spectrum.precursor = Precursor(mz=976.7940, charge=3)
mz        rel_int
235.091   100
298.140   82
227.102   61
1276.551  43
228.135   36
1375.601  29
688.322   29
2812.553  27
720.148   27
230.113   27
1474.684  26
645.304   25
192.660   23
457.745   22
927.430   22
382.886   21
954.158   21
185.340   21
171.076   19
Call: GYSFGHPSSVAGEVVFNTGLGGYPEAITD
Certainty: 0.60
Precursor neutral mass: 2927.360 Da
Ions assigned:
235.091 → y2
298.140 → int PEA
645.304 → y6
1276.551 → b13
1474.684 → b15

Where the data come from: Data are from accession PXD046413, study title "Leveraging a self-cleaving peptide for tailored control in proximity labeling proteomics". The sample originates from Homo sapiens. Sample details: material: cells; extract: streptavidin pull-down of biotinylated proteins. The digestion used trypsin. The instrument used was Q Exactive HF. Note that fragments of known charge are reported as if singly charged.